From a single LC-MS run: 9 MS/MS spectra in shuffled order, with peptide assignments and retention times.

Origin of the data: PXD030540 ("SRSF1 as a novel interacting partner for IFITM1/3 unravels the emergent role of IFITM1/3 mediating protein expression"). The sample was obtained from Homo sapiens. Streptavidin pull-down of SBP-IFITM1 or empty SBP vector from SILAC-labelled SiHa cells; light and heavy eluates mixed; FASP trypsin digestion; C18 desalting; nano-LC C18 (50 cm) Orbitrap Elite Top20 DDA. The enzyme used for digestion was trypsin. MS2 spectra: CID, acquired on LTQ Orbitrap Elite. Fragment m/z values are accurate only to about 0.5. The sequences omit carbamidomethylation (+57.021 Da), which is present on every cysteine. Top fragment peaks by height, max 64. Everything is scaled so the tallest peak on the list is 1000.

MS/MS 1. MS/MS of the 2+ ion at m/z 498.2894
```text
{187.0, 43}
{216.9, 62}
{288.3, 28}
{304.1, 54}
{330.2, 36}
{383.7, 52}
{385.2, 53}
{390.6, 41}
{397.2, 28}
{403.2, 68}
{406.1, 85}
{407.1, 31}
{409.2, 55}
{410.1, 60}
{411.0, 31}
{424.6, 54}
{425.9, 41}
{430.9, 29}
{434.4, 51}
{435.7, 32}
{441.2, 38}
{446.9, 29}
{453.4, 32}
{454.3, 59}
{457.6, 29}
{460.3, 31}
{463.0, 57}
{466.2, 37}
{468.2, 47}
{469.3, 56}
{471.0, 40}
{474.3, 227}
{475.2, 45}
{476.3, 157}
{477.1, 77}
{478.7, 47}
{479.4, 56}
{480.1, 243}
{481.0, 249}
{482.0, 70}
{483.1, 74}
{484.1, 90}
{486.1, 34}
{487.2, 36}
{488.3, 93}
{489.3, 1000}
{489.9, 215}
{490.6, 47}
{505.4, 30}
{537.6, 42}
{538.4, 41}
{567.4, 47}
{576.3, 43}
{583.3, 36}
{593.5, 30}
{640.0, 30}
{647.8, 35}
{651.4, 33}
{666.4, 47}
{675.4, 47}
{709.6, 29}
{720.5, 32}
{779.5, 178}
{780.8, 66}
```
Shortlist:
  SELELTLGK(+6) (good)
Peak labels: 489.3 = precursor-H2O(2+), 779.5 = y7, 406.1 = y4-H2O, 216.9 = b2, 666.4 = y6, 441.2 = b4-H2O, 330.2 = b3, 407.1 = y4-H2O+i
Eluted at 49.5 min

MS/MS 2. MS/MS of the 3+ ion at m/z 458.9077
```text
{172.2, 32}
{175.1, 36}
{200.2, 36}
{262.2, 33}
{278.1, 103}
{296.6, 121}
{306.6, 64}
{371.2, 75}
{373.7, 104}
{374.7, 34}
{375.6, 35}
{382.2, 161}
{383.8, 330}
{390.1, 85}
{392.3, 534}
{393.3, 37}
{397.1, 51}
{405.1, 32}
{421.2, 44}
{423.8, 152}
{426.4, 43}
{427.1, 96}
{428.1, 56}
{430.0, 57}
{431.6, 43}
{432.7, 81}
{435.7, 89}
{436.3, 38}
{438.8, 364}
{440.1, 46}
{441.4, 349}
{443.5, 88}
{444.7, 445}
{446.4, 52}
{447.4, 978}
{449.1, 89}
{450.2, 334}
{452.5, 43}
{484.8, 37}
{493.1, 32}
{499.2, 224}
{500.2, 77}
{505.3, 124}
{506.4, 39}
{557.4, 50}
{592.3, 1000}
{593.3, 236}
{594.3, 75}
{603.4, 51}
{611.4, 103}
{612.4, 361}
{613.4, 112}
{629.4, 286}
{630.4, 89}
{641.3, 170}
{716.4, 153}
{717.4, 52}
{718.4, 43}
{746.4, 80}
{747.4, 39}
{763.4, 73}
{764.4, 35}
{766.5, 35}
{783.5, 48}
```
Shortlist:
  RVDQLK(carb)SDQSR (good)
Peak labels: 592.3 = y5, 392.3 = b6(2+), 438.8 = y7(2+), 612.4 = b5, 593.3 = y5+i, 499.2 = b4, 382.2 = y6(2+), 505.3 = y4, 296.6 = y5(2+), 613.4 = b5+i, 435.7 = b7(2+), 390.1 = y3, 500.2 = b4+i, 371.2 = b3, 763.4 = y6, 557.4 = b9(2+), 783.5 = b6, 506.4 = y4+i, 175.1 = y1, 764.4 = y6+i, 262.2 = y2
Eluted at 27.6 min

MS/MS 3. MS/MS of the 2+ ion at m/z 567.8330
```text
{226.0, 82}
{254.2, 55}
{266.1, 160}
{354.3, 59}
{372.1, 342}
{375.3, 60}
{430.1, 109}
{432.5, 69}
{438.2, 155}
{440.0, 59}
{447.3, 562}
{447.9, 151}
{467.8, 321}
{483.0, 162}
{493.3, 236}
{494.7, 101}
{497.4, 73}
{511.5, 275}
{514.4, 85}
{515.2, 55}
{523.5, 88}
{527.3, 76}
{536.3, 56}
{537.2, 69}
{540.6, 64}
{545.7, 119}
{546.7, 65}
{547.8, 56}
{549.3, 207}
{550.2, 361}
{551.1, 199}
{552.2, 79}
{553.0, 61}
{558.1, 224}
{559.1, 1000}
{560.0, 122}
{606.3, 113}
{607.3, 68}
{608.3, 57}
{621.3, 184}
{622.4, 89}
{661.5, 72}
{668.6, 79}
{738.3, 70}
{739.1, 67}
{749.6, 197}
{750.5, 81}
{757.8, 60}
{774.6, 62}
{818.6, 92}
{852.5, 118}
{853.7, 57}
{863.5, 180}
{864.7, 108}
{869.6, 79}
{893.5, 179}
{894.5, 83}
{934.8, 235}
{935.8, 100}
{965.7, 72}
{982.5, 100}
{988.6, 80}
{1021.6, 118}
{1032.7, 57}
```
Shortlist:
  LSANQQNILK(+6) (firm)
Peak labels: 559.1 = precursor-H2O(2+), 467.8 = y8(2+), 511.5 = y9(2+), 493.3 = y4, 934.8 = y8, 749.6 = y6, 621.3 = y5, 863.5 = y7, 266.1 = y2, 852.5 = b8-NH3, 1021.6 = y9, 864.7 = y7+i, 982.5 = b9, 935.8 = y8+i, 622.4 = y5+i, 514.4 = b5, 750.5 = y6+i, 869.6 = b8, 497.4 = b5-NH3, 738.3 = b7-H2O, 375.3 = y6(2+), 254.2 = b3-H2O
Eluted at 38.5 min

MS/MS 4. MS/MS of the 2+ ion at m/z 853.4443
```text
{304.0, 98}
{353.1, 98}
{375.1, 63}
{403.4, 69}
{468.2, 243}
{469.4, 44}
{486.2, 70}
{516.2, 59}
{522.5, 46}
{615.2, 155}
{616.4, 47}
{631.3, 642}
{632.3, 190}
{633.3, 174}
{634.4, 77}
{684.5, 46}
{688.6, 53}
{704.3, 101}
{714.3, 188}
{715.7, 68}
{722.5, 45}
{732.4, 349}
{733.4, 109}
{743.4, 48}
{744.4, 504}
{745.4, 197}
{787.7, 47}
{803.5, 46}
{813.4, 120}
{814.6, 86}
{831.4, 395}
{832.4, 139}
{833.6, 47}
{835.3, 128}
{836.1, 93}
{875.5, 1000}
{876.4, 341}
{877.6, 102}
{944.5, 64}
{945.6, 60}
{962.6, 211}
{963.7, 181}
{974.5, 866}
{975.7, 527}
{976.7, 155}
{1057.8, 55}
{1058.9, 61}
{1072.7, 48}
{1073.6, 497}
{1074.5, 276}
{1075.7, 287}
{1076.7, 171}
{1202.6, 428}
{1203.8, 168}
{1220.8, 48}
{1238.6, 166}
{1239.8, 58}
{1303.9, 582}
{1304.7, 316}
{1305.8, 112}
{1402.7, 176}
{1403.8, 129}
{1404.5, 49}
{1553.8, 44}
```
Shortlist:
  FGVVTEVVMIYDAEK(+6) (firm)
Peak labels: 875.5 = y7, 974.5 = y8, 631.3 = y5, 1303.9 = y11, 975.7 = y8+i, 744.4 = y6, 1073.6 = y9, 1202.6 = y10, 831.4 = b8, 732.4 = b7, 876.4 = y7+i, 1304.7 = y11+i, 1075.7 = b10, 1074.5 = y9+i, 468.2 = y4, 962.6 = b9, 745.4 = y6+i, 632.3 = y5+i, 714.3 = b7-H2O, 1402.7 = y12, 633.3 = b6, 1076.7 = b10+i, 1203.8 = y10+i, 1238.6 = b11, 615.2 = b6-H2O, 832.4 = b8+i, 1403.8 = y12+i, 813.4 = b8-H2O, 733.4 = b7+i, 353.1 = y3, 304.0 = b3, 634.4 = b6+i, 486.2 = b5-H2O, 403.4 = b4, 944.5 = b9-H2O, 375.1 = a4, 1239.8 = b11+i, 616.4 = b6-H2O+i, 803.5 = a8, 469.4 = y4+i, 1553.8 = b14
Eluted at 69.4 min

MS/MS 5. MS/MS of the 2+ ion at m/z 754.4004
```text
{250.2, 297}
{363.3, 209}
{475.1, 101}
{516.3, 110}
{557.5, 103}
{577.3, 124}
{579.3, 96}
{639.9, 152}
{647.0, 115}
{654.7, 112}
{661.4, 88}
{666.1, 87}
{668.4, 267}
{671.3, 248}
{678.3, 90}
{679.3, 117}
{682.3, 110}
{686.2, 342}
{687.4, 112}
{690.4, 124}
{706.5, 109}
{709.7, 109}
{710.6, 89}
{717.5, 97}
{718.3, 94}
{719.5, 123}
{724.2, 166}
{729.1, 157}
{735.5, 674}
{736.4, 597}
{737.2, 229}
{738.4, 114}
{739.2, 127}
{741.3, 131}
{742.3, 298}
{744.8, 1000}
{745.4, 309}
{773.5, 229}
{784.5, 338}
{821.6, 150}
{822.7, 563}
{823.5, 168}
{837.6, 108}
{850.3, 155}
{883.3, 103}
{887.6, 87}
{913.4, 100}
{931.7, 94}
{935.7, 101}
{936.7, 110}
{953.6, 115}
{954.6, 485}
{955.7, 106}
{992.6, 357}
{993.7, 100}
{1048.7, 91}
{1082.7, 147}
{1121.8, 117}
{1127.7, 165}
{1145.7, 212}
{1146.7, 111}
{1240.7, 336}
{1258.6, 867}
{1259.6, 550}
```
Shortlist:
  DAEAEGLSGTTLLPK(+6) (firm)
Peak labels: 1258.6 = b13, 735.5 = y7, 822.7 = y8, 1259.6 = b13+i, 992.6 = y10, 686.2 = b7, 1240.7 = b13-H2O, 745.4 = precursor-H2O(2+), 250.2 = y2, 668.4 = b7-H2O, 773.5 = b8, 1145.7 = b12, 363.3 = y3, 823.5 = y8+i, 577.3 = y5, 1121.8 = y11, 687.4 = b7+i, 1146.7 = b12+i, 516.3 = b5, 935.7 = y9, 993.7 = y10+i, 913.4 = b10-H2O, 717.5 = y7-H2O, 661.4 = y13(2+) or y6-NH3
Eluted at 55.9 min

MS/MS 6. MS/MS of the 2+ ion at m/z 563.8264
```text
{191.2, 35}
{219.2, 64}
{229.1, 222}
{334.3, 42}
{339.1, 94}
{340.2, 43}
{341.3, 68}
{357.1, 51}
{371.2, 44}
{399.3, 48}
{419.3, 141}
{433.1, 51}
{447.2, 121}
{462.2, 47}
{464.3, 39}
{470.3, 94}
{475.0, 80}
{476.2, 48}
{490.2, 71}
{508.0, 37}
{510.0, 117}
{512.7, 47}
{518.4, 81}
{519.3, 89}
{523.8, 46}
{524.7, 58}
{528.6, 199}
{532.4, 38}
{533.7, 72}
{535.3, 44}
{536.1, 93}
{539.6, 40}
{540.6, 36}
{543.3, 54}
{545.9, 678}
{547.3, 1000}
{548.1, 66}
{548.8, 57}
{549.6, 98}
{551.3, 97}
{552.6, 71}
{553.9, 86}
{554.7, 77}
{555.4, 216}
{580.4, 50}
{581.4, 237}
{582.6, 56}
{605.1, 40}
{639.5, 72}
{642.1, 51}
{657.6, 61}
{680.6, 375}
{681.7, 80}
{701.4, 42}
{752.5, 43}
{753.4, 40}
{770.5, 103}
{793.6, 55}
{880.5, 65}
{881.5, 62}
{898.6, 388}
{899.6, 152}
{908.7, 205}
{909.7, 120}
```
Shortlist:
  FADIVSILDK(+6) (good)
Peak labels: 680.6 = y6, 581.4 = y5, 908.7 = y8, 419.3 = a4, 447.2 = b4, 909.7 = y8+i, 681.7 = y6+i, 219.2 = b2, 582.6 = y5+i, 793.6 = y7, 334.3 = b3, 191.2 = a2
Eluted at 64.6 min

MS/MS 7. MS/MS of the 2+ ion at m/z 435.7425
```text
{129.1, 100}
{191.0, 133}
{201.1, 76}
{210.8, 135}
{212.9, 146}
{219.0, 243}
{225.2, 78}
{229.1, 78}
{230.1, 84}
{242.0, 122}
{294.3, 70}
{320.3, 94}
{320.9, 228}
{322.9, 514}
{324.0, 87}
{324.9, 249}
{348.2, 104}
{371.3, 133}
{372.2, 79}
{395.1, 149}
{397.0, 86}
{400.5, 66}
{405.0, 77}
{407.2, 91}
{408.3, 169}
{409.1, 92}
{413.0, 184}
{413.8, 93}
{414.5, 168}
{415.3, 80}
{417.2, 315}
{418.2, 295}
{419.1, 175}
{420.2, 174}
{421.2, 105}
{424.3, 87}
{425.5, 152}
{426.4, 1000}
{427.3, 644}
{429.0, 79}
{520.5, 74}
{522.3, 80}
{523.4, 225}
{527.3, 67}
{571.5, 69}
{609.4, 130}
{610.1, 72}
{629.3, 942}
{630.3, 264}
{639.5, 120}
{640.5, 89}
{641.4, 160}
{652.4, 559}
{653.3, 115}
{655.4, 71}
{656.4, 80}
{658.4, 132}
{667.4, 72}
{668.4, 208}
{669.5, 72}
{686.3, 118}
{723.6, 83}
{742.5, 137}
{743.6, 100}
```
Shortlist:
  FAEQTLR(+6) (firm)
Peak labels: 426.4 = precursor-H2O(2+), 652.4 = y5, 219.0 = b2, 523.4 = y4, 395.1 = y3, 191.0 = a2, 653.3 = y5+i, 348.2 = b3, 201.1 = b2-H2O, 294.3 = y2
Eluted at 34.5 min

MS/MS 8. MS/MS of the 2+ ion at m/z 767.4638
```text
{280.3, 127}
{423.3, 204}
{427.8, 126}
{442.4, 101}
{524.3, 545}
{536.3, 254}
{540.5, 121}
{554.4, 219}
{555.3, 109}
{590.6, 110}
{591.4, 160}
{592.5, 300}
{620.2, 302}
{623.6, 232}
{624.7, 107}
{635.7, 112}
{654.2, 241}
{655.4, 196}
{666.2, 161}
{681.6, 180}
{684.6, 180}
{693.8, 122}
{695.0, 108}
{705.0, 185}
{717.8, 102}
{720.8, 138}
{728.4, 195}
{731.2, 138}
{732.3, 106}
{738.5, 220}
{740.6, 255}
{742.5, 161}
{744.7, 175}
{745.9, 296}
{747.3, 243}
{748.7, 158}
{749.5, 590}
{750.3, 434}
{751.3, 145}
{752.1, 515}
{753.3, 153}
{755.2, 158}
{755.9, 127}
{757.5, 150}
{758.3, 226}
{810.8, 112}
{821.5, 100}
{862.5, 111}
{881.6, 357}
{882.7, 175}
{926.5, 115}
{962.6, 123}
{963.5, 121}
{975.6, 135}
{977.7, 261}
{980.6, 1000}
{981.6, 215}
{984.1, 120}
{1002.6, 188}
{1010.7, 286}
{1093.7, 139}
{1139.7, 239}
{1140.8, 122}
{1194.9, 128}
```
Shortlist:
  ILITIVEEVETLR(+6) (firm)
Peak labels: 980.6 = y8, 524.3 = y4, 752.1 = y6, 881.6 = y7, 1010.7 = b9, 536.3 = b5-H2O, 1139.7 = b10, 623.6 = y5, 554.4 = b5, 981.6 = y8+i, 423.3 = b4-H2O, 882.7 = y7+i, 1093.7 = y9, 962.6 = y8-H2O, 1140.8 = b10+i, 624.7 = y5+i
Eluted at 72.2 min

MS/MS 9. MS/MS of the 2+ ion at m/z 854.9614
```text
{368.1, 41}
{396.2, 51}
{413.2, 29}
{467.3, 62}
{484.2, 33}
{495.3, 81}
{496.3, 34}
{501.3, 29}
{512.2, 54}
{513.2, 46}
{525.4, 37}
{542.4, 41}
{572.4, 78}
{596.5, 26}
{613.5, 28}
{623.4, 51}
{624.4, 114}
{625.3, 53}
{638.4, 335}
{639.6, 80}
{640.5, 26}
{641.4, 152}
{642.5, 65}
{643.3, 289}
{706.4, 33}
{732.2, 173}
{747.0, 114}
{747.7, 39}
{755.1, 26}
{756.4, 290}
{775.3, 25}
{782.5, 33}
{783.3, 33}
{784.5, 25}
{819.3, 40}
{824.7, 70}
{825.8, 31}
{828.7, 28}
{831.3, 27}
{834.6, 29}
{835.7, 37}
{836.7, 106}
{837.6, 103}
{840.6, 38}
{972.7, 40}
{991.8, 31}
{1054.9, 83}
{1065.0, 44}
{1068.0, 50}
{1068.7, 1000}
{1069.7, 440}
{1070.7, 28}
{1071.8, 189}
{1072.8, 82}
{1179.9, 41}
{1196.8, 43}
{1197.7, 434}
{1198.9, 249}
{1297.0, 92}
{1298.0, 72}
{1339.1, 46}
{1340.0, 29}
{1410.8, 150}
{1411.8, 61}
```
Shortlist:
  AAGVNVEPFWPGLFAK(+6) (firm)
Peak labels: 1068.7 = y9, 1069.7 = y9+i, 1197.7 = y10, 638.4 = y6, 1198.9 = y10+i, 1071.8 = b10, 641.4 = b7, 1410.8 = y12, 624.4 = b7-NH3, 1297.0 = y11, 1072.8 = b10+i, 495.3 = b6-NH3, 639.6 = y6+i, 1298.0 = y11+i, 824.7 = y7, 642.5 = b7+i, 1411.8 = y12+i, 512.2 = b6, 625.3 = b7-NH3+i, 396.2 = b5-NH3, 623.4 = b7-H2O, 1179.9 = y10-H2O, 496.3 = b6-NH3+i, 825.8 = y7+i, 413.2 = b5, 613.5 = a7
Eluted at 71.3 min